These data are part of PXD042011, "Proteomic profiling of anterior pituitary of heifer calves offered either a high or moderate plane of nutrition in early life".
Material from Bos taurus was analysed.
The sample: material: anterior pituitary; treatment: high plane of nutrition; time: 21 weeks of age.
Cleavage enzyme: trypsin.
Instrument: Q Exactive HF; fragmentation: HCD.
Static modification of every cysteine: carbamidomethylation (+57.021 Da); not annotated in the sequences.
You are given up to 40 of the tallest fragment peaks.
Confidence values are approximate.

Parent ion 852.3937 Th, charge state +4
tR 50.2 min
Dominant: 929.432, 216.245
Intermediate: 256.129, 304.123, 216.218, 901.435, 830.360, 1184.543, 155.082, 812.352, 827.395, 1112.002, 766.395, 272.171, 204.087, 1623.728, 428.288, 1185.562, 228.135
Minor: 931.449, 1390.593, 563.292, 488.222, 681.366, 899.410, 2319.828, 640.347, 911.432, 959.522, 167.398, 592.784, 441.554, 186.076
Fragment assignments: y(2) +PR = 272.171; y(4) +YQ = 563.292; y(6) +TY = 827.395; y(13) = 1623.728; y(13)²⁺ = 812.352; y(19)²⁺ = 1112.002; b(8) = 830.360; b(9) +V = 929.432; b(12) +PGT = 1184.543; b(12)²⁺ = 592.784; b(9)-H2O = 911.432; a(9) = 901.435; int PG = 155.082; int APS = 256.129
Leading candidate: DSERAPSSVPGTPTSVTNPHSSSWDTYYQPR - 60%; other - 40%